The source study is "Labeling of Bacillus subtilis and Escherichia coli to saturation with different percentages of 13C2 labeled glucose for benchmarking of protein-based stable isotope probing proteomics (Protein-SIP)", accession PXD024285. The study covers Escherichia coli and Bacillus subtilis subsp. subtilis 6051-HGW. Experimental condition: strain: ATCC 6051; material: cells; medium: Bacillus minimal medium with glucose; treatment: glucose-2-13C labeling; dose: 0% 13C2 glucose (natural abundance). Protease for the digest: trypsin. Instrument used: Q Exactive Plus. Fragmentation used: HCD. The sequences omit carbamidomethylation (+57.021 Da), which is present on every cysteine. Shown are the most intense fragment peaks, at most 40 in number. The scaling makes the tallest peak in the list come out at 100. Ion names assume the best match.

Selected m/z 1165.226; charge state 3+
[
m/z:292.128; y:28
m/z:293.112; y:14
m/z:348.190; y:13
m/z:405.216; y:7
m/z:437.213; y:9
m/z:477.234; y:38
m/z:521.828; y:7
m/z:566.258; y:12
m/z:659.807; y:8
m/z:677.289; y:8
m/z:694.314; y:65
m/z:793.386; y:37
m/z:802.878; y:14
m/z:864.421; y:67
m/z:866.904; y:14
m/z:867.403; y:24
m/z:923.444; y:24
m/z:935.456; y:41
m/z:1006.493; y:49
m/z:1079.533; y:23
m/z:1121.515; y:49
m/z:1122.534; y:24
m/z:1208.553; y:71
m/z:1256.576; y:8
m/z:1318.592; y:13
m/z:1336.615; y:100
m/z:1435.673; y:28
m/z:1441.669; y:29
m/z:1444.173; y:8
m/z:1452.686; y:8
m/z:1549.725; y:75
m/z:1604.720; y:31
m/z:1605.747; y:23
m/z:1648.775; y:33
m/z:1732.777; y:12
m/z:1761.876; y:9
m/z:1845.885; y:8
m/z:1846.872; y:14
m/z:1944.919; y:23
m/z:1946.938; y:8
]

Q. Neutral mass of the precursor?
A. By the relation M = (m/z − 1.00728) × 3, M is 3492.656 Da.

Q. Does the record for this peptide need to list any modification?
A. No modification to report.

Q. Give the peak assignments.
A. y3 = 437.21, y4 = 566.26, y5 = 694.31, y6 = 793.39, y7 = 864.42, y8 = 935.46, y9 = 1006.49, y10 = 1121.52, y11 = 1208.55, y12 = 1336.62, y13 = 1435.67, y14 = 1549.73, y15 = 1648.78, y16 = 1761.88, y25++ = 1452.69, b3 = 348.19, b4 = 477.23, b12 = 1441.67, b13 = 1604.72, b13++ = 802.88, b14 = 1732.78, b14++ = 866.90, b15 = 1845.89, b15++ = 923.44, b16 = 1944.92, b18++ = 1079.53, y5-NH3 = 677.29, y12-H2O = 1318.59, y12-H2O++ = 659.81, y25-NH3++ = 1444.17, internal YQ = 292.13, internal YE = 293.11, internal YQI = 405.22, b14++ iso1 = 867.40

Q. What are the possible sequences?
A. LAYEINDFRDGFYQIVNVQSDAAAVQEFDR (prob. 99%)

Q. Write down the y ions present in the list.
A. y3, y4, y5, y6, y7, y8, y9, y10, y11, y12, y13, y14, y15, y16 and y25.

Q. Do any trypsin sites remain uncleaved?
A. 1 missed, following R9.

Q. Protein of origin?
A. Small ribosomal subunit protein bS6 (rpsF, P21468, Bacillus subtilis), residues 48 to 77.